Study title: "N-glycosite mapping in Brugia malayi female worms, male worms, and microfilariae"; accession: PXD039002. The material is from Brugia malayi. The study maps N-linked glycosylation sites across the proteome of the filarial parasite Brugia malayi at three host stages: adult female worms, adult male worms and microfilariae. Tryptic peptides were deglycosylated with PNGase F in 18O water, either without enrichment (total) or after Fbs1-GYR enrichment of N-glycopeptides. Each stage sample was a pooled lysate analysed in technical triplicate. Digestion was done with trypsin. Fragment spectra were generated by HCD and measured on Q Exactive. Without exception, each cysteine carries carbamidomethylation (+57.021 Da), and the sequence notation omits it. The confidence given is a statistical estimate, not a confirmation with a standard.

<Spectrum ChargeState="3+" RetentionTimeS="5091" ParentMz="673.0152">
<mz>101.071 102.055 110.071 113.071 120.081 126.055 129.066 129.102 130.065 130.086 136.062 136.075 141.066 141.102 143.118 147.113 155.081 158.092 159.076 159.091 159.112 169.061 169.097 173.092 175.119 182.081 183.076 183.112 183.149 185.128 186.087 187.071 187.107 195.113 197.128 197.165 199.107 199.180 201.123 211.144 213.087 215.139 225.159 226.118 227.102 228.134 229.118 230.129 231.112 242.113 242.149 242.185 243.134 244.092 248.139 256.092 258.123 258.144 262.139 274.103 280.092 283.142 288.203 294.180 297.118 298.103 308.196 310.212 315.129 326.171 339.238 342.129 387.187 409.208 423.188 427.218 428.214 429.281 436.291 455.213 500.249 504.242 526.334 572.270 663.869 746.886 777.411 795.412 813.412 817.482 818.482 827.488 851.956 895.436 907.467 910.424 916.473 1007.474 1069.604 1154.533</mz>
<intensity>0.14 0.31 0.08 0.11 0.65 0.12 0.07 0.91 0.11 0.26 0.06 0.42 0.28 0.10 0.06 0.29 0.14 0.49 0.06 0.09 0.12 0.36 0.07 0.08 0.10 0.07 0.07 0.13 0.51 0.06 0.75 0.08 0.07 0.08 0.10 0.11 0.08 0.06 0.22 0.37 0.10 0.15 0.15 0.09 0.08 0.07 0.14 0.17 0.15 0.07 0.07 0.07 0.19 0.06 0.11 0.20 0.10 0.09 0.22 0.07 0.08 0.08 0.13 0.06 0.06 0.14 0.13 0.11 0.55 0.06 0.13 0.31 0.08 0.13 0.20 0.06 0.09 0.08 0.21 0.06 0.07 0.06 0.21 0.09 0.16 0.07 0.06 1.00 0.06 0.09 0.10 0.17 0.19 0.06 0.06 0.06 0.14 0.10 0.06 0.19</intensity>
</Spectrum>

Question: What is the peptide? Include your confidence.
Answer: NAELPPLKPEDIQYFDK, confident

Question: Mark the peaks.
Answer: y(13)^2 at 795.412 | y(1)-18 at 129.102 | b(2) at 186.087 | F immonium at 120.081 | b(3) at 315.129 | a(2) at 158.092 | Y immonium at 136.075 | b(2)-17 at 169.061 | E immonium at 102.055 | internal PED at 342.129 | y(1) at 147.113 | y(1)-17 at 130.086 | y(2) at 262.139 | internal PPLK at 436.291 | y(9) at 1154.533 | y(14)^2 at 851.956 | y(15)^2 at 916.473 | Q immonium at 101.071 | b(3)-17 at 298.103 | internal LPP at 308.196 | y(3) at 409.208 | internal PLK at 339.238 | y(4) at 572.270 | b(4) at 428.214 | y(12)^2 at 746.886 | b(3)-18 at 297.118 | y(7)-18 at 910.424 | internal PEDI at 455.213 | y(15)-18^2 at 907.467 | y(6) at 813.412

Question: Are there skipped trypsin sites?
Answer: None were missed.

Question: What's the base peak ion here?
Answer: The peak at m/z 795.412 is y(13)^2: the last 13 residues (PPLKPEDIQYFDK), charge 2+.